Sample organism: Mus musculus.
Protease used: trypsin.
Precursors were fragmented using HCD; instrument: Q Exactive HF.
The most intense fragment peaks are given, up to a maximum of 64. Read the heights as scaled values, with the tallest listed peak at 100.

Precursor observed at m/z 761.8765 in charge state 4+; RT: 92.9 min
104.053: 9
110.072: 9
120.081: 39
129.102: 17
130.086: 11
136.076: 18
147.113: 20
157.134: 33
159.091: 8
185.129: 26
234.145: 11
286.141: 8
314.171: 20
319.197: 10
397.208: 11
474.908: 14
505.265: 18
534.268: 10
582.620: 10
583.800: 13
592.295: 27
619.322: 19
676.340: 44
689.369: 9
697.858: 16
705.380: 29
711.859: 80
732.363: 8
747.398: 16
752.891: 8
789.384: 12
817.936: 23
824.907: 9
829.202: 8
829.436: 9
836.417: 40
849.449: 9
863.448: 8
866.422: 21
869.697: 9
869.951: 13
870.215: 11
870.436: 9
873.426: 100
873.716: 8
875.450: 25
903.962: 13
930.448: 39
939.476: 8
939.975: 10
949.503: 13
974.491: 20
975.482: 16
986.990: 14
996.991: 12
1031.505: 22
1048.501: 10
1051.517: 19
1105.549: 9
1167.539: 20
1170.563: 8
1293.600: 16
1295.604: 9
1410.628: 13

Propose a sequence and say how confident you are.
- PRPTRAEGSDVANAVLDGADCIMLSGETAK, probability 99%

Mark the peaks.
147.113: y1 +K
319.197: y3 +TA
505.265: y5 +GE
592.295: y6 +S
705.380: y7 +L
836.417: y8 +M
949.503: y9 +I
1167.539: y11 +DC
1295.604: y13 +GA
1410.628: y14 +D
534.268: b10++
583.800: b11++ +V
619.322: b12++ +A
676.340: b13++ +N
711.859: b14++ +A
474.908: b14+++
817.936: b16++ +VL
875.450: b17++ +D
903.962: b18++ +G
939.476: b19++ +A
996.991: b20++ +D
1048.501: b21++ +C
1170.563: b23++ +IM
866.422: b26+++ +LSG
129.102: y1-H2O
130.086: y1-NH3
286.141: internal DVA
104.053: immonium M
939.975: b19++ isotope

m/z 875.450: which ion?
m/z 875.450 represents b17++, namely the first 17 residues (PRPTRAEGSDVANAVLD), charge 2+.